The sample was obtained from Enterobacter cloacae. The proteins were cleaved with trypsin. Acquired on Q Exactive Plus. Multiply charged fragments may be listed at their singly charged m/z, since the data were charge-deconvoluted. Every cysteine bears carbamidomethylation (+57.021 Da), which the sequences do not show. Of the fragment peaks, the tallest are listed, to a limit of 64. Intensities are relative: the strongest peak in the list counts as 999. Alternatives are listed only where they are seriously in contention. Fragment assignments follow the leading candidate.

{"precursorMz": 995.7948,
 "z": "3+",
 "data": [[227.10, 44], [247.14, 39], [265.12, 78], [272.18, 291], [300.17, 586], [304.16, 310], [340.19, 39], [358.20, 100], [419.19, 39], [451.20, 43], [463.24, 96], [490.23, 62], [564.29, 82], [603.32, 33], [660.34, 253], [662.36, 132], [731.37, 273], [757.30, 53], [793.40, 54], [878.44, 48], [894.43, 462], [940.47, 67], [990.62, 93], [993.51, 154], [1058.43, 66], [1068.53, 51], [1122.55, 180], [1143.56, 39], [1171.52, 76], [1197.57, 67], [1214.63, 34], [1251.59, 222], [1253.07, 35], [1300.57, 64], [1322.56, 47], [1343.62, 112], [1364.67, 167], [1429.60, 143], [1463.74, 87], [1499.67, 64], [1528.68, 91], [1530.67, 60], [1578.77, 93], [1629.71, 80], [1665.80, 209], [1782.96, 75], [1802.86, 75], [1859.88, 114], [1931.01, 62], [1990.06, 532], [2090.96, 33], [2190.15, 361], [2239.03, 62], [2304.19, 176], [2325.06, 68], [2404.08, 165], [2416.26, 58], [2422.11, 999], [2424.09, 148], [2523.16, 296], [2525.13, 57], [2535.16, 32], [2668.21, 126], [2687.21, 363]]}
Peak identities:
304.16 → y2 +ER
419.19 → y3 +D
490.23 → y4 +A
603.32 → y5 +L
660.34 → y6 +G
731.37 → y7 +A
894.43 → y8 +Y
993.51 → y9 +V
1122.55 → y10 +E
1251.59 → y11 +E
1364.67 → y12 +L
1463.74 → y13 +V
1578.77 → y14 +D
1665.80 → y15 +S
1802.86 → y16 +H
1859.88 → y17 +G
2090.96 → y19 +CA
2325.06 → y21 +SF
2422.11 → y22 +P
2523.16 → y23 +T
1343.62 → y24++ +Y
300.17 → b2 +LW
463.24 → b3 +Y
564.29 → b4 +T
2404.08 → y22-H2O
1253.07 → y23-H2O++
2668.21 → y24-H2O
272.18 → a2
265.12 → internal YT
451.20 → internal WYT
Candidate: LWYTPSFCAGHSDVLEEVYAGLADER
Match confidence: near certain, 99%
Competing matches: none found
Molecular formula: C134H193N33O43S | Calculated mass: 2984.3651 Da | Precursor mass error: -0.8 ppm | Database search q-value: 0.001 | Source protein: FkbM family methyltransferase (HWQ14_13505, A0A7H8UFA6) | Taxon: Enterobacter cloacae | Neutral mass: 2984.363 Da | Order not shown by the fragments: L1-W2, S6-F7, C8-A9, E25-R26